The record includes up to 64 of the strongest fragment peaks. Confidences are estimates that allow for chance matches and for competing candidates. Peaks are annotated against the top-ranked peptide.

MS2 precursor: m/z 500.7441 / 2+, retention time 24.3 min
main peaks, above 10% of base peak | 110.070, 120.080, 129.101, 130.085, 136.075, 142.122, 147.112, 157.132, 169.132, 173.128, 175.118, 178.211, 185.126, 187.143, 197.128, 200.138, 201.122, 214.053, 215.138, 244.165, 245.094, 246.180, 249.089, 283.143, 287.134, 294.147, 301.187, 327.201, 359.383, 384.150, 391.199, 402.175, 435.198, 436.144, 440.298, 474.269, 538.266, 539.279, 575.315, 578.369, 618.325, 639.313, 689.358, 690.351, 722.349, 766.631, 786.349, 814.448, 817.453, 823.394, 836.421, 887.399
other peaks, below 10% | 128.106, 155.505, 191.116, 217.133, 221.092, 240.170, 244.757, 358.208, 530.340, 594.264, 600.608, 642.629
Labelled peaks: y1 +K = 147.11, y2 +M[Oxidation] = 294.15, y3 +P = 391.20, y4 +F = 538.27, y5 +T = 639.31, y6 +M[Oxidation] = 786.35, y7 +T = 887.40, b2 +LT = 215.14, y1-H2O = 129.10, y1-NH3 = 130.09, y3-CH4SO = 327.20, y4-CH4SO = 474.27, y5-CH4SO = 575.32, y6-CH4SO = 722.35, y7-CH4SO = 823.39, y7-H2O^2 = 435.20, b2-H2O = 197.13, a2 = 187.14, Imm-F = 120.08
Proposed peptide: LTM[Oxidation]TFPM[Oxidation]K
Confidence in the match: 0.99
Chemical formula: C44H73N9O13S2
Mass error: -3.3 ppm
Matched intensity: 43%
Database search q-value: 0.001
Neutral mass: 999.474 Da

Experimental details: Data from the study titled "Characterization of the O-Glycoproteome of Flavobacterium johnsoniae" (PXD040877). organism=Flavobacterium johnsoniae UW101. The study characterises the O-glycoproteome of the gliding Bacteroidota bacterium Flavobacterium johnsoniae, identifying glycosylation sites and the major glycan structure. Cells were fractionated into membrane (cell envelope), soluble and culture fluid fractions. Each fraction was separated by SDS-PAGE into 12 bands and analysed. Sample details: strain: UW101; material: soluble fraction; extract: SDS-PAGE gel bands, trypsin digest. Enzyme used for proteolysis: trypsin. For these measurements the instrument was Orbitrap Fusion Lumos.